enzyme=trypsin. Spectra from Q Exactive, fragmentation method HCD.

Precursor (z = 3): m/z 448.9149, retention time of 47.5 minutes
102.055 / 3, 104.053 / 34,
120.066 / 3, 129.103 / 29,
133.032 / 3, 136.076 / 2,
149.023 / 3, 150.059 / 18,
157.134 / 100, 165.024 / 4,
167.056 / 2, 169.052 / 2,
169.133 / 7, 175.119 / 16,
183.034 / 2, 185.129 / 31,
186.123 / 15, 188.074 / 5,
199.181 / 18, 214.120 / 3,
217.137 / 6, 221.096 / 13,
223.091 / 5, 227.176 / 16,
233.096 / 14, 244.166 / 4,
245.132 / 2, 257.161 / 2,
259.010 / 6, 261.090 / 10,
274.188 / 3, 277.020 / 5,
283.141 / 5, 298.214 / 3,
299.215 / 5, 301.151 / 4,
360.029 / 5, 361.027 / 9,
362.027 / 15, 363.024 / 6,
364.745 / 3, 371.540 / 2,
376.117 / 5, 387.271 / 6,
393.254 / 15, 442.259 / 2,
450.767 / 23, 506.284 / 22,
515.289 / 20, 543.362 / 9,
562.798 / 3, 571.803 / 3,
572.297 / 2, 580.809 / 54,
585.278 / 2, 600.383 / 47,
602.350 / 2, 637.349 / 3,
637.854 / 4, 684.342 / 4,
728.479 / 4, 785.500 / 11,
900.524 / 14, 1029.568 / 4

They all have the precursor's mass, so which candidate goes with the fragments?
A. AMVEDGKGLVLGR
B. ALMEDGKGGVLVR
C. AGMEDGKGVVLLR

Candidate B: ALMEDGKGGVLVR.

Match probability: 0.99
Peak labels: y1 (175.119), y2 (274.188), y3 (387.271), y5 (543.362), y6 (600.383), y7 (728.479), y7++ (364.745), y8 (785.500), y8++ (393.254), y9 (900.524), y9++ (450.767), y10 (1029.568), y10++ (515.289), y11++ (580.809), y12++ (637.349), b2 (185.129), y2-NH3 (257.161), y10-H2O++ (506.284), y11-H2O++ (571.803), y11-NH3++ (572.297), a2 (157.134), internal-GK (186.123), internal-GGV (214.120), internal-LM-CO (217.137), internal-ME-CO (233.096), internal-LM (245.132), internal-ME (261.090), internal-DGK (301.151), internal-MED (376.117), imm E (102.055), imm M (104.053), y12++ isotope (637.854)